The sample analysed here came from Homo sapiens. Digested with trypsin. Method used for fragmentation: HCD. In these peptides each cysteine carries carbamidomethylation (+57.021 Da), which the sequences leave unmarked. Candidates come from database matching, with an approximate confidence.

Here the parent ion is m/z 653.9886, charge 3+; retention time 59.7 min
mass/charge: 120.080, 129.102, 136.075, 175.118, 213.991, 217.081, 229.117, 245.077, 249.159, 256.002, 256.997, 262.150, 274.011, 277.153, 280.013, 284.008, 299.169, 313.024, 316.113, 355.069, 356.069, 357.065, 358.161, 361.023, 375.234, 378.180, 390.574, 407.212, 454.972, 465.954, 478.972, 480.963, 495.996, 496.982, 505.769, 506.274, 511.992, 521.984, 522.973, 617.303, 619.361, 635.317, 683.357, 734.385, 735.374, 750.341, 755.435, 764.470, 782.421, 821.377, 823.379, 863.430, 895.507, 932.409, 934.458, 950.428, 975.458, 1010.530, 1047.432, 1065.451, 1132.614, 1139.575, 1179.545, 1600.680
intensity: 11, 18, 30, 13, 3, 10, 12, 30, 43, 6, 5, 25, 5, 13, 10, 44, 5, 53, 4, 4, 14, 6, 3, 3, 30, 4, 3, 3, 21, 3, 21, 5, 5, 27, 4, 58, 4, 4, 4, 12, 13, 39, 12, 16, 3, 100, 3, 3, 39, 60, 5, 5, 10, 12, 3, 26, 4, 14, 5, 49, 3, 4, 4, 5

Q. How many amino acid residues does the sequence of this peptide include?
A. 16 amino acid residues.

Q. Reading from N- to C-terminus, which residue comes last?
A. Residue: arginine (R).

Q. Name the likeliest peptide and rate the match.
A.
  YIKMFVLDEADEMLSR (0.99)

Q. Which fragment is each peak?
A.
750.341,y6
821.377,y7
506.274,y4
1065.451,y9
249.159,a2
635.317,y5
782.421,b6
245.077,internal DE
136.075,immonium Y
375.234,y3
950.428,y8
262.150,y2
1010.530,b8
175.118,y1
277.153,b2
932.409,y8-H2O
229.117,internal LD
617.303,y5-H2O
683.357,b5
120.080,immonium F
217.081,internal DE-CO
895.507,b7
1047.432,y9-H2O
1139.575,b9
378.180,internal MFV
505.769,b8^2
316.113,internal DEA
407.212,internal KMF
358.161,internal LDE

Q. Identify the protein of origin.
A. Eukaryotic initiation factor 4A-I (EIF4A1, P60842), residues 175 to 190.

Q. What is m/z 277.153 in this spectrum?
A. Peak m/z 277.153 -> b2: the first 2 residues (YI), charge 1+.